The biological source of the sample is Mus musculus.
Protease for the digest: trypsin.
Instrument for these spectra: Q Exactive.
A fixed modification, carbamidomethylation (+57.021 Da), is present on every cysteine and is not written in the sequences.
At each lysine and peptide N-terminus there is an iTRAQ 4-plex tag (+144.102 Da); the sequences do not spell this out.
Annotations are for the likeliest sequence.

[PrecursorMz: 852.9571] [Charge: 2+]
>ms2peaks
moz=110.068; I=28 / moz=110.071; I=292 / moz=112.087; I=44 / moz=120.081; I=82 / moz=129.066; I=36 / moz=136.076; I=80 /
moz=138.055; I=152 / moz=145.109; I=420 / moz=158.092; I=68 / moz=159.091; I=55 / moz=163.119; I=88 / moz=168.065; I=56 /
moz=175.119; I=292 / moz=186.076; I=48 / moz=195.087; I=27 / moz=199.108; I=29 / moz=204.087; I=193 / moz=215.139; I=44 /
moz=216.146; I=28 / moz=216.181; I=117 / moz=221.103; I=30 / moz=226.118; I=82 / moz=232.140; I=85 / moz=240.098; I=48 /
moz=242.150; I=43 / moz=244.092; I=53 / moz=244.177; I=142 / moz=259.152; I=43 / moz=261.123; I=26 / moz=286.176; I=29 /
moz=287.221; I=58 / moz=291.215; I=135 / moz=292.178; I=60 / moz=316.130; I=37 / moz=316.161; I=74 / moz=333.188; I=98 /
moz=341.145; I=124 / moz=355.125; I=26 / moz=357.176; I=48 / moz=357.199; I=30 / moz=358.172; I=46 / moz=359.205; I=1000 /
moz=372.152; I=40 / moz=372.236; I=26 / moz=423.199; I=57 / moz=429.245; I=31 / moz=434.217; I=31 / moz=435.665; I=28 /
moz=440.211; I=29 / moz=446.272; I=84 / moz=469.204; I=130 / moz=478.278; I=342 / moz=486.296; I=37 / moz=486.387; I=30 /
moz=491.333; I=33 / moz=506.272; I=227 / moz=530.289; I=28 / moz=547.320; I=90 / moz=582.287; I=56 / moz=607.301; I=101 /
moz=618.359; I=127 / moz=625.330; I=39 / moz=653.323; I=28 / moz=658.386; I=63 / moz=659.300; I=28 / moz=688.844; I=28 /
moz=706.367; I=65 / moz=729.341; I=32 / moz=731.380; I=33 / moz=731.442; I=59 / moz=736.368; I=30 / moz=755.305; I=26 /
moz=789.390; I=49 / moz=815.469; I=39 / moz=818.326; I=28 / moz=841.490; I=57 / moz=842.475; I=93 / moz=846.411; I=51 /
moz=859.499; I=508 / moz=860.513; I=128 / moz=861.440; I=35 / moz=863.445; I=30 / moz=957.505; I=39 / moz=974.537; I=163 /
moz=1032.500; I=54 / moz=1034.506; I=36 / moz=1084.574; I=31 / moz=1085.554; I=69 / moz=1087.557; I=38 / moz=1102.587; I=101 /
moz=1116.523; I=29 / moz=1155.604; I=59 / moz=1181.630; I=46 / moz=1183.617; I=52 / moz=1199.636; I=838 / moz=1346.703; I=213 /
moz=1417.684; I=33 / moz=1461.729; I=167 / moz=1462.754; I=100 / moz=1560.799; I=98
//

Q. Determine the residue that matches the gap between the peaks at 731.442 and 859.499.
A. The observed gap, 128.057, agrees with the residue mass of glutamine (Q), 128.059.

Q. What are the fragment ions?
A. 175.119 y(1) +R, 232.140 y(2) +G, 333.188 y(3) +T, 446.272 y(4) +L, 547.320 y(5) +T, 618.359 y(6) +A, 731.442 y(7) +L, 859.499 y(8) +Q, 974.537 y(9) +D, 1102.587 y(10) +Q, 1199.636 y(11) +P, 1346.703 y(12) +F, 1461.729 y(13) +D, 244.177 b(1) +V, 359.205 b(2) +D, 506.272 b(3) +F, 731.380 b(5) +PQ, 846.411 b(6) +D, 1087.557 b(8) +QL, 158.092 y(1)-17, 316.161 y(3)-17, 429.245 y(4)-17, 530.289 y(5)-17, 841.490 y(8)-18, 842.475 y(8)-17, 957.505 y(9)-17, 1084.574 y(10)-18, 1085.554 y(10)-17, 1181.630 y(11)-18, 216.181 a(1), 478.278 a(3), 215.139 internal TL, 226.118 internal PQ, 242.150 internal QL, 244.092 internal QD, 286.176 internal LAT, 341.145 internal PQD, 357.176 internal DQL, 372.152 internal QDQ, 469.204 internal PQDQ, 582.287 internal PQDQL, 653.323 internal PQDQLA, 112.087 immonium R-17, 120.081 immonium F, 145.109 tag ion

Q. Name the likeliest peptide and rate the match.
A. VDFPQDQLATLTGR (confident)